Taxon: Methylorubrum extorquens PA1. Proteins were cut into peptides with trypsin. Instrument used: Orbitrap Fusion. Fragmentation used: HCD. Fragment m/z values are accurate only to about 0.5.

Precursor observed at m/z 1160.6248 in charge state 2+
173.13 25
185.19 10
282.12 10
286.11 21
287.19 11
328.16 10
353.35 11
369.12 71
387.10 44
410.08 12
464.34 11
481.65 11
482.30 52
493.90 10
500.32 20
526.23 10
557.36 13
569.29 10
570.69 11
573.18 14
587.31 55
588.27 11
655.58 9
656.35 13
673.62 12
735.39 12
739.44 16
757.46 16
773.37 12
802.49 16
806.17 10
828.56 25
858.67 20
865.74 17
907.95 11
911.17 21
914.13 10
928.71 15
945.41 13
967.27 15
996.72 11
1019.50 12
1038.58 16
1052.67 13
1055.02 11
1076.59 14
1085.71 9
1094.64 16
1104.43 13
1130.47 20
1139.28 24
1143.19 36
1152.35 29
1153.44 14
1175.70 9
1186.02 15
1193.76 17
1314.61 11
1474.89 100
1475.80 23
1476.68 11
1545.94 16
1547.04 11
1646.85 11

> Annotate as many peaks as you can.
673.62 y6
802.49 y7 +E
1094.64 y9 +YE
1193.76 y10 +V
1474.89 y13 +PAL
1545.94 y14 +A
1646.85 y15 +T
911.17 y17++ +SS
173.13 b1 +[Carbamyl]-E
286.11 b2 +L
387.10 b3 +T
500.32 b4 +L
587.31 b5 +S
1076.59 y9-H2O
1175.70 y10-H2O
858.67 y16-H2O++
369.12 b3-H2O
482.30 b4-H2O
569.29 b5-H2O
656.35 b6-H2O
757.46 b7-H2O
588.27 b5 M+1
1475.80 y13 M+1
1547.04 y14 M+1

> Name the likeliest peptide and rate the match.
1. [Carbamyl]-ELTLSSTAPALVYEEGSLIKR, probability 90%

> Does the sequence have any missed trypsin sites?
No cut occurred after K20, so the count is 1.

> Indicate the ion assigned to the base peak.
The peak at m/z 1474.89 is assigned to y13, which represents the last 13 residues (PALVYEEGSLIKR), charge 1+.